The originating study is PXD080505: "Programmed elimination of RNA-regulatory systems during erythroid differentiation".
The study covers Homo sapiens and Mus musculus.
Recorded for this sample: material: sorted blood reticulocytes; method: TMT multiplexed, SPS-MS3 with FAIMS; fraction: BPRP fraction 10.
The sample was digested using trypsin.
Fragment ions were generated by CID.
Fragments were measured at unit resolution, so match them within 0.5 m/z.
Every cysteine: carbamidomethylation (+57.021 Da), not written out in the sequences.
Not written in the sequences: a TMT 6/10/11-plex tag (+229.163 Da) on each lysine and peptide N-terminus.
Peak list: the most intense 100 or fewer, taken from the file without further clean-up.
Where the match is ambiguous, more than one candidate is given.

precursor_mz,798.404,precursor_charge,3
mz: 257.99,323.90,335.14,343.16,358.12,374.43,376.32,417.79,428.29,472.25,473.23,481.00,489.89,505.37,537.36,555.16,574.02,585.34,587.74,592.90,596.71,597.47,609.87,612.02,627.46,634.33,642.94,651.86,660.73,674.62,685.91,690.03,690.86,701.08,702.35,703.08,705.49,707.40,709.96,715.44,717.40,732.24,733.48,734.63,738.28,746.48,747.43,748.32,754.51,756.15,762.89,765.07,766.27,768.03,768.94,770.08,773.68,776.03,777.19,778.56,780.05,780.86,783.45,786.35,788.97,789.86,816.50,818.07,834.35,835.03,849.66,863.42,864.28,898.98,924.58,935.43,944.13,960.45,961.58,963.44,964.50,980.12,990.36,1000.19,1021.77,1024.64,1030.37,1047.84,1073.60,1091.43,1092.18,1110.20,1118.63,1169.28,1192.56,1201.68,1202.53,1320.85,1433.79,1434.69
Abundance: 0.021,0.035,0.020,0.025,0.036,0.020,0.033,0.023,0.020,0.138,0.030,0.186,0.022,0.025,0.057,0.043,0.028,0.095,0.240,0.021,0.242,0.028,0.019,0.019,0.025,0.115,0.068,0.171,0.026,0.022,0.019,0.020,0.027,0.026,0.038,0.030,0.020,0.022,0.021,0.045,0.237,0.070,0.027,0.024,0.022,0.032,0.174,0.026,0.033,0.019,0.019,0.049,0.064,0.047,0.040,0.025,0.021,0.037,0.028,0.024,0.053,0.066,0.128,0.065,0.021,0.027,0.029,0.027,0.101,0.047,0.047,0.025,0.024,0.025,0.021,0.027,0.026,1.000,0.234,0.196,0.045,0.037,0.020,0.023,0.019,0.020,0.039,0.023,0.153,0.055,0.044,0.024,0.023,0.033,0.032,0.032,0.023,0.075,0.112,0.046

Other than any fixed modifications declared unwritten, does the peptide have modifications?
None.

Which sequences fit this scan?
QFELSEQTQLPMFLHCR
Est. probability: 99%

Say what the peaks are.
960.45 [y7] | 596.71 [b8(2+)] | 587.74 [b8-H2O(2+) or y14(3+)] | 717.40 [b10(2+)] | 963.44 [b6] | 481.00 [y7(2+)] | 747.43 [b4] | 651.86 [y10(2+) or b9-H2O(2+)] | 1073.60 [y8 or b7-H2O] | 472.25 [y3] | 634.33 [b3] | 1433.79 [b10] | 834.35 [b5] | 585.34 [y4] | 732.24 [y5] | 1091.43 [b7] | 1434.69 [b10 M+1] | 964.50 [b6 M+1] | 358.12 [b1] | 1201.68 [y9] | 1192.56 [b8] | 473.23 [y3 M+1] | 748.32 [b4 M+1] | 863.42 [y6] | 505.37 [b2] | 1110.20 [b16(2+)] | 1202.53 [y9 M+1] | 335.14 [y2]

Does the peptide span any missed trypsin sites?
None.

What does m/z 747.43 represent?
The peak at m/z 747.43 belongs to b4, i.e. the first 4 residues (QFEL), charge 1+.